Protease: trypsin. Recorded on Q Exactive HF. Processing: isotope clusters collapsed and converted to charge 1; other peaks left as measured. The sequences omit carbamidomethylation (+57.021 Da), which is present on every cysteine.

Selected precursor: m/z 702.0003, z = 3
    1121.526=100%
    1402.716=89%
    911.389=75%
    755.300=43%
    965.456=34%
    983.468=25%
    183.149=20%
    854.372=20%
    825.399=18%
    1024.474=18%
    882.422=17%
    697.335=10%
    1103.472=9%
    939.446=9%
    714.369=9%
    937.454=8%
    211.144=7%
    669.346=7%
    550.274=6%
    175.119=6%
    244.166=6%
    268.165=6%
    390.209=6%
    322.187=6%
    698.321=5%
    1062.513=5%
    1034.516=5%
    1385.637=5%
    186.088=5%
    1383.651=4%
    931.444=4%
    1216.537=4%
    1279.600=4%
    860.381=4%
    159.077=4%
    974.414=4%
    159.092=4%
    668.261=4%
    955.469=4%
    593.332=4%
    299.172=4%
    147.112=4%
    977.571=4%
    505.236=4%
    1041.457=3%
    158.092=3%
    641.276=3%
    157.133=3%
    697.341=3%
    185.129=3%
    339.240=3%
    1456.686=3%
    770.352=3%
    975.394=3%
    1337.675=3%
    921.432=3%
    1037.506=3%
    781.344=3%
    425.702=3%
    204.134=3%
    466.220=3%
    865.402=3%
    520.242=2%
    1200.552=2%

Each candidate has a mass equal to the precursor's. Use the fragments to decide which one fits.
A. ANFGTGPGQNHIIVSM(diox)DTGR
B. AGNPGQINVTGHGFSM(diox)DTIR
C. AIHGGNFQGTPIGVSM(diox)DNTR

C
Count the b and y ions that match: 3 for A, 3 for B and 17 for C.

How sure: highly likely
Peaks accounted for:
y1: 175.119
y3: 390.209
y4: 505.236
y5: 668.261
y6: 755.300
y7: 854.372
y8: 911.389
y9: 1024.474
y10: 1121.526
y12: 1279.600
b2: 185.129
b3: 322.187
b6: 550.274
b7: 697.341
b8: 825.399
b9: 882.422
b10: 983.468
y1-NH3: 158.092
b9-NH3: 865.402
b11-H2O: 1062.513
a2: 157.133
a7: 669.346
a10: 955.469
int(GT): 159.077
int(PI-CO): 183.149
int(QG): 186.088
int(PI): 211.144
int(PIG): 268.165